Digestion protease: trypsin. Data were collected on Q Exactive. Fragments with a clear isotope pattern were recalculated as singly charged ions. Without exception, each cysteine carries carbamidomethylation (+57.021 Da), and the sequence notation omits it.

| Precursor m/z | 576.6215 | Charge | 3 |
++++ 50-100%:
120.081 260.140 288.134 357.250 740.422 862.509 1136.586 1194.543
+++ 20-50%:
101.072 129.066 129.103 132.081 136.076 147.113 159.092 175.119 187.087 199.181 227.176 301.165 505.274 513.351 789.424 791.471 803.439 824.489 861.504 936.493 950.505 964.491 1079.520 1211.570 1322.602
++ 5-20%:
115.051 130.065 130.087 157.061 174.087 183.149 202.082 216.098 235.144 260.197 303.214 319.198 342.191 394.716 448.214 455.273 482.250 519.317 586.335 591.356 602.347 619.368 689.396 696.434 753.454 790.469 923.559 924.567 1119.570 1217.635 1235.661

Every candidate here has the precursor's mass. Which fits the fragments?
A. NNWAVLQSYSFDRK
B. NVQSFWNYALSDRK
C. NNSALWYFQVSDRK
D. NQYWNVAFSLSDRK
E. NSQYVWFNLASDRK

It's E: NSQYVWFNLASDRK. b and y ions matched: 2 for A, 4 for B, 3 for C, 4 for D and 9 for E.

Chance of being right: 99%
Annotation: 147.113 (y1+ +K) | 303.214 (y2+ +R) | 505.274 (y4+ +SD) | 689.396 (y6+ +LA) | 803.439 (y7+ +N) | 950.505 (y8+ +F) | 1136.586 (y9+ +W) | 1235.661 (y10+ +V) | 202.082 (b2+ +NS) | 129.103 (y1-H2O+) | 130.087 (y1-NH3+) | 1119.570 (y9-NH3+) | 1217.635 (y10-H2O+) | 174.087 (a2+) | 101.072 (imm Q) | 120.081 (imm F) | 136.076 (imm Y) | 159.092 (imm W)